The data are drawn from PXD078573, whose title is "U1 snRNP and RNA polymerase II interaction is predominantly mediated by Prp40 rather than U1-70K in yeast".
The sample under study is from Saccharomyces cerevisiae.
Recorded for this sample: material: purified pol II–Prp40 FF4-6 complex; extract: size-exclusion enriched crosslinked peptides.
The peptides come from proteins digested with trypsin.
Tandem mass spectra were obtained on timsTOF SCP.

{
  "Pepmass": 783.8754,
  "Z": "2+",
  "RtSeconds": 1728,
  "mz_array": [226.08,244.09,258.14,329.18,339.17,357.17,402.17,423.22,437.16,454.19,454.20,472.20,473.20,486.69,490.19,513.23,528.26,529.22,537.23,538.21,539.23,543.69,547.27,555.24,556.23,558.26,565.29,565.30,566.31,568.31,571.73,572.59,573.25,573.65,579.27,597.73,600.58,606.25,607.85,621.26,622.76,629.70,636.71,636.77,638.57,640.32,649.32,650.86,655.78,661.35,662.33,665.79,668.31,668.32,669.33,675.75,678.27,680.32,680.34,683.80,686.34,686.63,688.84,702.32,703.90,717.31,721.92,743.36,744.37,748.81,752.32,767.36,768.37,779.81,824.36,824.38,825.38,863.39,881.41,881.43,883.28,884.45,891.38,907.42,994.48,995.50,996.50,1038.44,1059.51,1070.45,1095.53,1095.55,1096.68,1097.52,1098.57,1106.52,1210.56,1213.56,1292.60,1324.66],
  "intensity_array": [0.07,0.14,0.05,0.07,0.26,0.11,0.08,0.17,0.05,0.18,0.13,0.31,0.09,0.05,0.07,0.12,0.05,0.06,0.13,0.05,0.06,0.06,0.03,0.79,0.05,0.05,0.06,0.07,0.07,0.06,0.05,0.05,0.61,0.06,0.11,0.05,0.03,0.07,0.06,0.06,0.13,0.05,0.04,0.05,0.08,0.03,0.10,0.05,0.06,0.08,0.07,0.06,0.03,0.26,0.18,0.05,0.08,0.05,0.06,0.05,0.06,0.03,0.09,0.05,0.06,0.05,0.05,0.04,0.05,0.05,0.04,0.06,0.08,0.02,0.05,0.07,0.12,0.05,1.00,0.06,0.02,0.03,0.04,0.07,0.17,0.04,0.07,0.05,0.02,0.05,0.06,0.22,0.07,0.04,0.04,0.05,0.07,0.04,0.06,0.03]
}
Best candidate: (fo)-QSLDTIGGSDAAFEK (prob. 90%)
Chemical formula: C66H103N17O27 | Mass error: +9.8 ppm | Bonds covered: 10 of 14 | Source protein: DNA-directed RNA polymerase II subunit RPB1 (RPO21, P04050) | Taxon: Saccharomyces cerevisiae
Annotated peaks:
  226.08 b2-H2O
  244.09 b2
  258.14 y2-H2O
  329.18 a3
  339.17 b3-H2O
  357.17 b3
  423.22 y3
  454.19 b4-H2O
  472.20 b4
  555.24 b5-H2O
  556.23 b5-NH3
  565.30 y5
  573.25 b5
  662.33 y13++
  668.32 b6-H2O
  680.32 y6
  686.34 b6
  743.36 b7
  767.36 y7
  824.38 y8
  863.39 y9-H2O
  881.41 y9
  994.48 y10
  1095.53 y11
  1210.56 y12